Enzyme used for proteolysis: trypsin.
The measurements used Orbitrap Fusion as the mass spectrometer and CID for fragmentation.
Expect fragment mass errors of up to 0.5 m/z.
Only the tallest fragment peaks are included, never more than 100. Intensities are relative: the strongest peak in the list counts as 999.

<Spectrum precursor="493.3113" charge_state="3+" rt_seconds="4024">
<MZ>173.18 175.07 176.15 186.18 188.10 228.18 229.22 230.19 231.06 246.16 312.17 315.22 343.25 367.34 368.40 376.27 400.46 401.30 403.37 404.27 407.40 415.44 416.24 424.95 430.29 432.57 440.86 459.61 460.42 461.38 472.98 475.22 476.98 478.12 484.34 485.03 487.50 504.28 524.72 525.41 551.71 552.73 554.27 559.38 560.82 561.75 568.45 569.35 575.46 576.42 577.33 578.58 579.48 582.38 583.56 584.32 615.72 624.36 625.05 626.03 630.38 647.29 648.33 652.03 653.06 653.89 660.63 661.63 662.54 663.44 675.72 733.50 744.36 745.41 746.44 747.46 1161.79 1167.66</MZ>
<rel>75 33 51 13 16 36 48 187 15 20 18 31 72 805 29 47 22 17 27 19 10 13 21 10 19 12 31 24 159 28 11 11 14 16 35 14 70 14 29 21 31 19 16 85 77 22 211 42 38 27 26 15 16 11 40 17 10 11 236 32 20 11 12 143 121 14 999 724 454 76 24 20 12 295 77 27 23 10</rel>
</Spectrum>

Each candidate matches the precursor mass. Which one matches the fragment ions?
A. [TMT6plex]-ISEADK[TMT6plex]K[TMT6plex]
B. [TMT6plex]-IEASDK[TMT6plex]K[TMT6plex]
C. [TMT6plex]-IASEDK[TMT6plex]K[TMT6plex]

Candidate A, [TMT6plex]-ISEADK[TMT6plex]K[TMT6plex]. The b and y ions that match come to 13 for A, 10 for B and 9 for C.

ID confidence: confident
Ion assignments:
  367.34 y2^2+
  745.41 b5
  568.45 y6^2+
  460.42 y4^2+
  559.38 b3
  746.44 b5 13C
  343.25 b1
  487.50 precursor-18^3+
  376.27 y1
  315.22 a1
  630.38 b4